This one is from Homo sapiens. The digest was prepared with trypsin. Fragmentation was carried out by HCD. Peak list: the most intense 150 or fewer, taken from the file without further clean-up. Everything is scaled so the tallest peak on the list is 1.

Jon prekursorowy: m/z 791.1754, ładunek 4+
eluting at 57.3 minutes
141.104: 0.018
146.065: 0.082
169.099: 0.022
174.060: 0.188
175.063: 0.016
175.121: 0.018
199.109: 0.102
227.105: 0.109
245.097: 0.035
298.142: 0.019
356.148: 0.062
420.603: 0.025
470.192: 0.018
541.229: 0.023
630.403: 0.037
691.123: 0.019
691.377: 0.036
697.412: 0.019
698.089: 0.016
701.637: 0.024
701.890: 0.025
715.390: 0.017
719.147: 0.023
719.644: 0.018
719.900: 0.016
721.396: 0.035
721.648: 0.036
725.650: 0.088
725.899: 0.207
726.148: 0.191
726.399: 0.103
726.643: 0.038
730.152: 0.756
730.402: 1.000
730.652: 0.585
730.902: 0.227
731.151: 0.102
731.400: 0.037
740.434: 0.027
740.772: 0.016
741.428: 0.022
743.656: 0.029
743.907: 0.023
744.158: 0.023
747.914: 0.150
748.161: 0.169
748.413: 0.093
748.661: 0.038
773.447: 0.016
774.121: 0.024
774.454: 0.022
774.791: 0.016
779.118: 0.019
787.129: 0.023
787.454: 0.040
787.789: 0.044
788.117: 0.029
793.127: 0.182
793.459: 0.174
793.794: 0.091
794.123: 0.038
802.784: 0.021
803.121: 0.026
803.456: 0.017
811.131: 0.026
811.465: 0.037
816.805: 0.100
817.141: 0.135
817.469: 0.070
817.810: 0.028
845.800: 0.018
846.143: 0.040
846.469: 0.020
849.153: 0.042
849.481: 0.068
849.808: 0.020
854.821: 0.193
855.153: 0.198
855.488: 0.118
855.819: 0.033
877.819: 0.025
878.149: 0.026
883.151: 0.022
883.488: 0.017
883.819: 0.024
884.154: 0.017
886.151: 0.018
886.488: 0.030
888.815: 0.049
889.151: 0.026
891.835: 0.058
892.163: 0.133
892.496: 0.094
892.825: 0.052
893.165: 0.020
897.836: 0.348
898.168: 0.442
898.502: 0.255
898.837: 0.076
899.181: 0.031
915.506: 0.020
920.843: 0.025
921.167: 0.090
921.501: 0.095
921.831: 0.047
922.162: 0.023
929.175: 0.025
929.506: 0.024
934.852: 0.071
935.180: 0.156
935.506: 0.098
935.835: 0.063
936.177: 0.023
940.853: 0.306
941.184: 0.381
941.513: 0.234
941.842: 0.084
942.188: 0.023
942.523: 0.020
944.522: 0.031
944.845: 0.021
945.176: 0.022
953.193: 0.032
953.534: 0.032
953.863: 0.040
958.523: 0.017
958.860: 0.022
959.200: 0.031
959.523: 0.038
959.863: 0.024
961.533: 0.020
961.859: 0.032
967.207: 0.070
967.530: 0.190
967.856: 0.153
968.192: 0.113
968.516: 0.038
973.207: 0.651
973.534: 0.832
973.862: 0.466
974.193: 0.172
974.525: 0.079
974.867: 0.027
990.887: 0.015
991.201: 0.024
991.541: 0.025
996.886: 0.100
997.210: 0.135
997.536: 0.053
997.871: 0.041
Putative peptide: [Acetyl]-MAPEENAGTELLLQSFERRFLAARTLR
How sure: 90%
Elemental formula: C138H225N41O42S; Monoisotopic mass: 3160.6452 Da; Mass error: +8.6 ppm; Protein match: Protein-lysine N-methyltransferase EEF2KMT (EEF2KMT, Q96G04); Location: 1-27; Precursor neutral mass: 3160.672 Da
Explained peaks:
146.065: a1
174.060: b1
175.063: b1 isotope
175.121: y1
245.097: b2
298.142: internal APE
356.148: internal PEE
420.603: y10+++
470.192: internal PEEN
541.229: internal PEENA
630.403: y10++
730.152: y25++++
730.402: y25++++ isotope
730.652: y25++++ 2nd isotope
730.902: y25++++ 3rd isotope
740.434: y18+++
740.772: y18+++ isotope
747.914: y26++++
748.161: y26++++ isotope
748.413: y26++++ 2nd isotope
748.661: y26++++ 3rd isotope
774.121: y19+++
774.454: y19+++ isotope
774.791: y19+++ 2nd isotope
793.127: y20+++
793.459: y20+++ isotope
793.794: y20+++ 2nd isotope
794.123: y20+++ 3rd isotope
816.805: y21+++
817.141: y21+++ isotope
817.469: y21+++ 2nd isotope
817.810: y21+++ 3rd isotope
854.821: y22+++
855.153: y22+++ isotope
855.488: y22+++ 2nd isotope
855.819: y22+++ 3rd isotope
897.836: y23+++
898.168: y23+++ isotope
898.502: y23+++ 2nd isotope
898.837: y23+++ 3rd isotope
940.853: y24+++
941.184: y24+++ isotope
941.513: y24+++ 2nd isotope
941.842: y24+++ 3rd isotope
973.207: y25+++
973.534: y25+++ isotope
973.862: y25+++ 2nd isotope
974.193: y25+++ 3rd isotope
996.886: y26+++